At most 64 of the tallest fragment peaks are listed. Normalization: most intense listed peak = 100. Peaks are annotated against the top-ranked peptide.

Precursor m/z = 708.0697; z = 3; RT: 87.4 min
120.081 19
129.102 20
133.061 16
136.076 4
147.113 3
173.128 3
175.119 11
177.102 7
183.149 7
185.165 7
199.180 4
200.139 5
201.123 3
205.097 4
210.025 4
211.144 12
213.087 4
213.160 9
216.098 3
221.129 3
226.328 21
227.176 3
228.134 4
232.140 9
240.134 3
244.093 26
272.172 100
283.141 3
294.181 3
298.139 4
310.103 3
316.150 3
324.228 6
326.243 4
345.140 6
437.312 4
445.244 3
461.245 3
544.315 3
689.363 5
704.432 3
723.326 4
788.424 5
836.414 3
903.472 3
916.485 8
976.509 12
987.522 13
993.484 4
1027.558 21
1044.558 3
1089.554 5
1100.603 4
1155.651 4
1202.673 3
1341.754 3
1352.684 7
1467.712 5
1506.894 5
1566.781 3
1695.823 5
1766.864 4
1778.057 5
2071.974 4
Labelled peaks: y1 +R at 175.12, y2 +P at 272.17, y9 at 1027.56, y10 +K at 1155.65, y12 +SV at 1341.75, y16 at 1778.06, b2 +DQ at 244.09, b3 +T at 345.14, a2 at 216.10, int PLI at 324.23, int PLIL at 437.31, int PSFL at 445.24, int PSFLV at 544.32, imm(F) at 120.08
Ranking:
  DQTPLILSVKPSFLVPDPR: 0.90
PTMs: none; Molecular formula: C98H160N24O28; Precursor mass error: +1.8 ppm; Share of listed intensity explained: 43%; Cleavages seen: 7 of 18; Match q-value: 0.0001; Observed mass: 2121.187 Da; Order not shown by the fragments: D1-Q2, P4-L7, S8-V9, P11-D17

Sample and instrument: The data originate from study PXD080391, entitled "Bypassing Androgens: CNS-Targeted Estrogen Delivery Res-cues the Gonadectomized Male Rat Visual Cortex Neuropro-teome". The sample material stems from Rattus norvegicus. Conditions of this sample: strain: Brown Norway; material: visual cortex. The sample was digested using trypsin. The experiment used Orbitrap Exploris 480 as its mass spectrometer.